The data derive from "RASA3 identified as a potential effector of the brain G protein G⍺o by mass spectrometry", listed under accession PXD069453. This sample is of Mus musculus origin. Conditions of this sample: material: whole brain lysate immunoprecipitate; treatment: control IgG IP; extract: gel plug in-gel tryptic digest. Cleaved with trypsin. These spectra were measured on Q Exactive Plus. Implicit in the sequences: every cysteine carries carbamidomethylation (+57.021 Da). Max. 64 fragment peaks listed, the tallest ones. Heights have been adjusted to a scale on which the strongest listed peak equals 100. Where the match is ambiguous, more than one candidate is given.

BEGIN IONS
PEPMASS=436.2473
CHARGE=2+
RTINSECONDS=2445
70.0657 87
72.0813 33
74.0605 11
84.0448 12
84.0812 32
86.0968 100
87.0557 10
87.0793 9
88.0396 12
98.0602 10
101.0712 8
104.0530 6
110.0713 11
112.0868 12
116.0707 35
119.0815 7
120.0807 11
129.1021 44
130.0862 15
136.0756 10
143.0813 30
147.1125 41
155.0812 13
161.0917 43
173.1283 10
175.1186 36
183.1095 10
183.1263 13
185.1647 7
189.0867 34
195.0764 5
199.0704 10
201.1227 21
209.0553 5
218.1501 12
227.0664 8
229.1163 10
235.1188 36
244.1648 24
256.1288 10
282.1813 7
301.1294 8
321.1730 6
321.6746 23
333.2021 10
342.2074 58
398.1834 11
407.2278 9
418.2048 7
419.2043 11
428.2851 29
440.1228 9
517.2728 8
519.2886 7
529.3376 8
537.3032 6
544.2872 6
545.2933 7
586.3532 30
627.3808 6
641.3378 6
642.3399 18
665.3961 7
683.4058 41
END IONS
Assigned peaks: Imm-P 70.0657, Imm-T 74.0605, Imm-K-NH3 84.0812, Imm-L/I 86.0968, y_1-H2O 129.1021, y_1-NH3 130.0862, y_1 147.1125, PG internal 155.0812, a_2 161.0917, b_2 189.0867, y_2-NH3 201.1227, y_2 218.1501, TPG internal 256.1288, PLA internal 282.1813, y_7-H2O++ 333.2021, y_7++ 342.2074, y_4 428.2851, y_5 529.3376, PGTPLA internal 537.3032, y_6 586.3532, y_7-H2O 665.3961, y_7 683.4058
Sequence: STPGTPLAK, probability 0.99
Molecular formula: C38H66N10O13 | Calculated monoisotopic mass: 870.4811 Da | Error: -1.2 ppm | Backbone bonds with an ion: 6 of 8 | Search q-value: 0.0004 | Precursor neutral mass: 870.480 Da